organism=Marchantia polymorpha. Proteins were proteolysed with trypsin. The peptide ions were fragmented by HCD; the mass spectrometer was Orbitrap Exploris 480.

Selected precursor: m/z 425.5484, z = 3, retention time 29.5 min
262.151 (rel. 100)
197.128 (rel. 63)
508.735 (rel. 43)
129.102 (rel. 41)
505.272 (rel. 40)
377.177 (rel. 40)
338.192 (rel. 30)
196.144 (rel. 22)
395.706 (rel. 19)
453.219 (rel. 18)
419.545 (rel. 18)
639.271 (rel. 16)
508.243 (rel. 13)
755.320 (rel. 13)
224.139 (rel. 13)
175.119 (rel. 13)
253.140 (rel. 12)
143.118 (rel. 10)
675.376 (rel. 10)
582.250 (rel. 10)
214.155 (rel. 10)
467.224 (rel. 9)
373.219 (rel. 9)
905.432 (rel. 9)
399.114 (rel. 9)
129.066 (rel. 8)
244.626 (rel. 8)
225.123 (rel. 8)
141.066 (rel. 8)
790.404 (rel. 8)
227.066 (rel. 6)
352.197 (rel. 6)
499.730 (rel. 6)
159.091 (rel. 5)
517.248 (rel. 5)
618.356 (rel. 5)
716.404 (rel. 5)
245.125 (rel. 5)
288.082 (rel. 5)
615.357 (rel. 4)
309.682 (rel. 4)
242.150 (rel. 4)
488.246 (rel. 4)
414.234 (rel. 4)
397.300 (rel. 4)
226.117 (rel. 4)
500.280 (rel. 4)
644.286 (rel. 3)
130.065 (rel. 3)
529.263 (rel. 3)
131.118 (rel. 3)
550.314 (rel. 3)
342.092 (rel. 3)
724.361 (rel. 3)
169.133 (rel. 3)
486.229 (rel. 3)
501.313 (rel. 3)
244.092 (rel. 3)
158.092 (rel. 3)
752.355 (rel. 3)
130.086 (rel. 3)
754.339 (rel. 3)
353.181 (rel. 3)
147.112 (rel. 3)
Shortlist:
1. QLQDDGLKDSR: 99%
Chemical formula: C51H87N17O21
Bond coverage: 9 of 10
Residues the ladder does not order: Q1-L2
Annotation: y1-17 = 158.09; y1 = 175.12; a2 = 214.16; b2-18 = 224.14; b2-17 = 225.12; b2 = 242.15; internal-QD = 244.09; y4-17(2+) = 244.63; y2-17 = 245.13; y4(2+) = 253.14; y2 = 262.15; internal-DDG = 288.08; y5(2+) = 309.68; y6(2+) = 338.19; b3-18 = 352.20; b3-17 = 353.18; y3 = 377.18; y7(2+) = 395.71; internal-DGLK = 414.23; precursor-18(3+) = 419.55; y8(2+) = 453.22; b4-18 = 467.22; y4-17 = 488.25; y4 = 505.27; y9-18(2+) = 508.24; y9-17(2+) = 508.74; y9(2+) = 517.25; b5-18 = 582.25; y5 = 618.36; b6-18 = 639.27; y6 = 675.38; b7-18 = 752.36; y7 = 790.40; y8 = 905.43
Probably co-isolated: AEREPESWTNKPTR/4 at m/z 425.96, with y3 = 373.22; b4 = 486.23; y4 = 501.31; y5 = 615.36; y6 = 716.40